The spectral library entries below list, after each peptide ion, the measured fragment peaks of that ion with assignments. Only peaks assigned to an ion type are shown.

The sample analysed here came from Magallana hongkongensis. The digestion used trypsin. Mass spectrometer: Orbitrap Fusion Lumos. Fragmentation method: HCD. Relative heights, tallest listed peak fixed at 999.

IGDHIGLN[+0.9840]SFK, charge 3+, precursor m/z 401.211
110.071 358 immonium H
120.080 374 immonium F
129.102 327 y1-18
130.086 183 y1-17
143.117 143 a2
147.112 315 y1
276.170 91 y2-18
294.181 228 y2
310.114 999 int GDH
381.212 372 y3
395.203 177 precursor-18^3
405.186 89 b4-18
423.198 260 b4
458.747 166 y8^2
478.228 60 y4-18
496.240 435 y4
544.772 208 y10^2
593.303 82 b6
609.325 67 y5
666.344 563 y6
779.428 254 y7
Conf.: 0.99

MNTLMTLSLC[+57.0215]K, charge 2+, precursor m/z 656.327
129.102 419 y1-18
130.086 133 y1-17
147.113 208 y1
229.064 171 b2-17
246.090 644 b2
307.143 459 y2
329.128 388 b3-18
347.138 387 b3
420.228 251 y3
507.259 405 y4
602.326 250 y5-18
620.341 266 y5
721.391 633 y6
852.431 999 y7
965.513 514 y8
1066.561 429 y9
1180.599 147 y10
Conf.: 0.99

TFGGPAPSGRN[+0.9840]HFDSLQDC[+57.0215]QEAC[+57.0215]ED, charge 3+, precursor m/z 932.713
212.102 78 int GGP
221.128 999 a2
232.075 81 int AC[+57.0215]
245.077 263 y2-18
249.123 232 b2
262.085 57 int C[+57.0215]E-28
263.087 77 y2
283.140 72 int GGPA
290.080 182 int C[+57.0215]E
306.145 59 b3
361.118 67 int EAC[+57.0215]
363.167 77 b4
405.107 141 y3-18
418.139 69 int C[+57.0215]QE
423.118 242 y3
513.243 150 b6-18
765.342 52 b15^2
885.914 60 b17^2
943.428 101 b18^2
1014.445 52 b19-18^2
1043.493 134 b11
1087.471 70 b20^2
1133.443 118 y19^2
1143.475 89 b21-17^2
1151.991 104 b21^2
1152.495 186 b21^2+i
1180.541 57 b12
1187.514 76 b22^2
1188.014 192 b22^2+i
1208.489 58 y21-18^2
1265.999 78 y23-17^2
1274.506 80 y23^2
1275.012 162 y23^2+i
1442.646 70 b14
Conf.: 0.95